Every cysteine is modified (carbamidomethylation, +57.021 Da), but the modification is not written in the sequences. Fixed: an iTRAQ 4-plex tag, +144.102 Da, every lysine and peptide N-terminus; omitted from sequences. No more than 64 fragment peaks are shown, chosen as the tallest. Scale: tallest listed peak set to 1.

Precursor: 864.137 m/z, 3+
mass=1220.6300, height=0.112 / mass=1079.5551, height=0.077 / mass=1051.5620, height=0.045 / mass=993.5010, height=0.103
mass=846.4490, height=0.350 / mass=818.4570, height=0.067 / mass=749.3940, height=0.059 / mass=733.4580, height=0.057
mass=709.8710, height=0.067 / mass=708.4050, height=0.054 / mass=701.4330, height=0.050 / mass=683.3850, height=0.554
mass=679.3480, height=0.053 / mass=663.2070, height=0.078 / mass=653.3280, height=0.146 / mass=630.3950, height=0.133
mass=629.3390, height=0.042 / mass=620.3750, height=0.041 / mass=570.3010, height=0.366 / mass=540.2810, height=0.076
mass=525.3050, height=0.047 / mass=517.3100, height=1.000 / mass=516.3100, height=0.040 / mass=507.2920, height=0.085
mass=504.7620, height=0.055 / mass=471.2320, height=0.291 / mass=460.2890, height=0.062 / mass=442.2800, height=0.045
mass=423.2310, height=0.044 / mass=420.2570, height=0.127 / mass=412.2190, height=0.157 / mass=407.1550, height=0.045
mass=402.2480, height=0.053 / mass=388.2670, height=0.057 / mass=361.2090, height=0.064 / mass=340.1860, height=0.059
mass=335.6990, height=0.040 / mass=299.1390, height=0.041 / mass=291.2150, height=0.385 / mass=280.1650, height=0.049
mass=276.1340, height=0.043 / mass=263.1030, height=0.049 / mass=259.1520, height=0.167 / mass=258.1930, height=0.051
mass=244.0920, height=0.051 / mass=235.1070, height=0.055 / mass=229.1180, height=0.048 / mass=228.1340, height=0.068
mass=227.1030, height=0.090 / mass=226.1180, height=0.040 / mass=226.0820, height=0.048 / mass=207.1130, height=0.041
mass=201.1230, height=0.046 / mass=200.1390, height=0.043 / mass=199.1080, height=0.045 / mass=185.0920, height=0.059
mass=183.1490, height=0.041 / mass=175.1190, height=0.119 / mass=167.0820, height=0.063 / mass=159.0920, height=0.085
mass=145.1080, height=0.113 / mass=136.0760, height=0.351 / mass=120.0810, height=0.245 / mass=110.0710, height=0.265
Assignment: NPDVLYPSLNIGSFDLAIPEK (confidence 99%)
Modified residues: only the fixed ones; Formula: C114[13C]6H188N26[15N]2O35; Backbone bonds with an ion: 10 of 20; From protein: Alpha-1,3/1,6-mannosyltransferase ALG2 (Alg2, Q9DBE8); Stretches of unproven order: P2-D3, P7-L16
Matched peaks:
  120.08 F immonium
  136.08 Y immonium
  145.11 intact tag
  167.08 int PS-H2O
  185.09 int PS
  199.11 int PE-CO
  200.14 int LN-CO
  201.12 int SL
  207.11 int SF-CO
  227.10 int PE
  228.13 int LN
  229.12 int DL
  235.11 int SF
  259.15 b(1)
  263.10 int FD
  291.22 y(1)
  340.19 int IPE
  402.25 y(2)-H2O
  407.16 int GSFD
  412.22 int PSLN
  420.26 y(2)
  471.23 b(3)
  517.31 y(3)
  525.31 int PSLNI
  570.30 b(4)
  630.40 y(4)
  683.39 b(5)
  701.43 y(5)
  818.46 a(6)
  846.45 b(6)

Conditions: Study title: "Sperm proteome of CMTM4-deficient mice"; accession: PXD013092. The sample originates from Mus musculus. Recorded for this sample: material: sperm; itraq mix: Cmtm4 knockout and wild type. The enzyme used for digestion was trypsin. Source instrument: Q Exactive.